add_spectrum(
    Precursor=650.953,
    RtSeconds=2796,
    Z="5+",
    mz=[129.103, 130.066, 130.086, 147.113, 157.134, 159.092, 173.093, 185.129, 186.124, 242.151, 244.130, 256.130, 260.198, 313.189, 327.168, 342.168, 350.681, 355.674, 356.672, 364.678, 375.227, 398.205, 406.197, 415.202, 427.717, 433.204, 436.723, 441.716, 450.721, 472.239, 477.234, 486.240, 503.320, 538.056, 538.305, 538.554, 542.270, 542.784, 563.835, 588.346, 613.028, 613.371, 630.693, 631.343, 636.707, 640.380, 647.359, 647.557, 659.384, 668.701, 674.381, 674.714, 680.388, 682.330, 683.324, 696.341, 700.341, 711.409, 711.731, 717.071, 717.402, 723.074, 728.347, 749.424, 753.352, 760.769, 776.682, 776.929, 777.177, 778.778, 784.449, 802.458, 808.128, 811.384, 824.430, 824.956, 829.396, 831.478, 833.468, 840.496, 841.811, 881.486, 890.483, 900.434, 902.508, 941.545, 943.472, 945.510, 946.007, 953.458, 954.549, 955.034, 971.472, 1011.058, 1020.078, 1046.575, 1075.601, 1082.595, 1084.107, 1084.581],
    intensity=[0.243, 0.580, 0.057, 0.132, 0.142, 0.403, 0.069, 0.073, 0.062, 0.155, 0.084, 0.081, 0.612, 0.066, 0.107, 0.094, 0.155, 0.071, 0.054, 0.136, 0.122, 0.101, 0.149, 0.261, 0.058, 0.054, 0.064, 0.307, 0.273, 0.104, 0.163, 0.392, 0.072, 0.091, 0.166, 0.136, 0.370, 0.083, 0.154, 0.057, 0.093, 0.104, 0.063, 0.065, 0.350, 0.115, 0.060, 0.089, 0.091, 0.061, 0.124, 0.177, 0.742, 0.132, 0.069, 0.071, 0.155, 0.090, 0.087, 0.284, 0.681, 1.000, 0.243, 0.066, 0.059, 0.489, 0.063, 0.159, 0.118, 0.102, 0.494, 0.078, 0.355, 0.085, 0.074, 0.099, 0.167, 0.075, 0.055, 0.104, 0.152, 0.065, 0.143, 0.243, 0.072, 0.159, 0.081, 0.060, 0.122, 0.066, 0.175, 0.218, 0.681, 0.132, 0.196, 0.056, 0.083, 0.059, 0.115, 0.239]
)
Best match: QRQEWTAAIQMAIRLQAEGKTSLHKDLK (0.99)
Intensity explained: 64% | Protein's organism: Homo sapiens | Measured neutral mass: 3249.729 Da
Fragment matches:
129.10: y1-18
130.09: y1-17
147.11: y1
157.13: int AI-28
159.09: Imm-W
173.09: int TA
185.13: int AI
186.12: int GK
242.15: int IQ
244.13: int KD
260.20: y2
313.19: int AIQ
355.67: b5-18^2+
364.68: b5^2+
375.23: y3
406.20: b6-18^2+
415.20: b6^2+
441.72: b7-18^2+
450.72: b7^2+
477.23: b8-18^2+
486.24: b8^2+
503.32: y4
542.27: b4
542.78: b9^2+
563.84: y10^2+
613.03: y16^3+
636.71: y17^3+
640.38: y5
647.36: precursor-18^5+
647.56: precursor-17^5+
680.39: y18^3+
723.07: y19^3+
728.35: b5
760.77: y20^3+
784.45: y14^2+
808.13: y22^3+
811.38: b6-18
829.40: b6
840.50: y7
841.81: y23^3+
900.43: b7
941.55: y8
943.47: a8
953.46: b8-18
954.55: y17^2+
971.47: b8
1020.08: y18^2+
1075.60: y19-17^2+
1084.11: y19^2+

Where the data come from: The analysed material came from Homo sapiens. The peptides come from proteins digested with trypsin. Ion dissociation was performed by HCD.